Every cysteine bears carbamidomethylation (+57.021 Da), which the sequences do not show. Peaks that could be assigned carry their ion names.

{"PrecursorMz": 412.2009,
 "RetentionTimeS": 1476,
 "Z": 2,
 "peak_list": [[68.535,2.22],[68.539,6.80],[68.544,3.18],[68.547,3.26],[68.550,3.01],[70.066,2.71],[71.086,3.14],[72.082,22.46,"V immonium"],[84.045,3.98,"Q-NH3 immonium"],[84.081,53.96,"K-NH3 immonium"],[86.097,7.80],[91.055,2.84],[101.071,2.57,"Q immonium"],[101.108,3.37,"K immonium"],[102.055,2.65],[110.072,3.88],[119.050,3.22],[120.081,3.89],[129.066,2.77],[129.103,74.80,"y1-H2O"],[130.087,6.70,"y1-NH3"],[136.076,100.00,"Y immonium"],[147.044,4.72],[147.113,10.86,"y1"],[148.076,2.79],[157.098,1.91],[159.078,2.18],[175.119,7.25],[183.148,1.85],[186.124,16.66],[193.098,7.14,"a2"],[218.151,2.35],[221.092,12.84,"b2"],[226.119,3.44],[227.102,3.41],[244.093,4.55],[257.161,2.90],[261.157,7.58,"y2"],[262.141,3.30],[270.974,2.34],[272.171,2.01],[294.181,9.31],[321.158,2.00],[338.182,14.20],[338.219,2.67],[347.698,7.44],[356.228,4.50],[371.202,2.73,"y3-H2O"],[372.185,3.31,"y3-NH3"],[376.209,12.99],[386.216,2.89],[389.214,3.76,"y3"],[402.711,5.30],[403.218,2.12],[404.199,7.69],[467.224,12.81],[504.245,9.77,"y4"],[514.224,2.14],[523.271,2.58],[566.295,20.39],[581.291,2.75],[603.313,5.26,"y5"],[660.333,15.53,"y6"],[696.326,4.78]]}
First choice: YGVDQNK [confident, 99%]
PTMs: none | Formula: C35H54N10O13 | Monoisotopic mass: 822.3872 Da | Precursor error: +0.1 ppm | Bonds covered: 6 of 6 | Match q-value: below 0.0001 | Protein's organism: Staphylococcus aureus | Neutral mass: 822.387 Da | Order not shown by the fragments: none

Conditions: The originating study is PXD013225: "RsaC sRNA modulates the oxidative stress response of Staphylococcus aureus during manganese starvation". The specimen is from Staphylococcus aureus. Conditions of this sample: material: cytoplasmic proteins; method: label-free nanoLC-MS/MS. The sample was digested using trypsin.